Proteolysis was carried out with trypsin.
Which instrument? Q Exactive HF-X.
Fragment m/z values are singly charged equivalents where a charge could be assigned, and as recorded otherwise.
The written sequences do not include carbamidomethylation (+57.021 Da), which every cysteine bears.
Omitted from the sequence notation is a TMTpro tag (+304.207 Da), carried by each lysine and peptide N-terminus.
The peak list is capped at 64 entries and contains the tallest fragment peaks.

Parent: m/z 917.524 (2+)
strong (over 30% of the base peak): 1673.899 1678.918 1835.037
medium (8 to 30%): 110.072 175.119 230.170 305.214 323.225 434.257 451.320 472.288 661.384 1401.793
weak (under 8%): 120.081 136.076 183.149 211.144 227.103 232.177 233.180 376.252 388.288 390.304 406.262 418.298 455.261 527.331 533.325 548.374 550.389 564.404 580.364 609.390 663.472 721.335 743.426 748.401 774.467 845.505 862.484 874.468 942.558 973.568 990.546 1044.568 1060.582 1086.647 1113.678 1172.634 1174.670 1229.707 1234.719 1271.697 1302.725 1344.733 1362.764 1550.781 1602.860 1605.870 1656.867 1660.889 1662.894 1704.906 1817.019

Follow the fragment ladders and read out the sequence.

With m/z 917.524 and charge 2+, the precursor has a neutral mass of 1833.033 Da.

y series, reading in from the C-terminus, initial value water plus a proton (19.018):
y1 175.119: +156.101 = R
y ion 472.288: +297.169 = residues not identified by this step
y ion 748.401: +276.113 = a gap (could be E + F, in either order)
y ion 1060.582: +312.181 = residues not identified by this step
From the end of the y ladder to the whole peptide (MH+): 773.46 = residues not identified by this step

In the b series, reading runs from the N-terminus and begins at a proton (1.007):
b1 434.257: +433.250 = E with the terminal +304.21
b2 533.325: +99.068 = V
b3 661.384: +128.059 = Q
b4 774.467: +113.083 = L/I
b5 845.505: +71.038 = A
b6 973.568: +128.063 = Q
b7 1086.647: +113.079 = L/I
b9 1362.764: +276.117 = a gap (could be E + F, in either order)

Putting the steps together: EVQLAQL<gap 276.117><gap 297.169>R. This is not a full sequence. L stands for leucine or isoleucine, which have the same mass.

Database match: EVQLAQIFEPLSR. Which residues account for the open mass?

FE accounts for the 276.117 gap (calc. 276.111).
PLS accounts for the 297.169 gap (calc. 297.169).
Total: 1833.032 Da calculated, 1833.033 Da from the precursor.

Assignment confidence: 0.99
Assignments: 175.12 (y1), 472.29 (y4), 748.40 (y6), 1060.58 (y9), 434.26 (b1), 533.33 (b2), 661.38 (b3), 774.47 (b4), 845.51 (b5), 973.57 (b6), 1086.65 (b7), 1362.76 (b9), 455.26 (y4-NH3), 406.26 (a1), 120.08 (imm(F)), 305.21 (whole tag)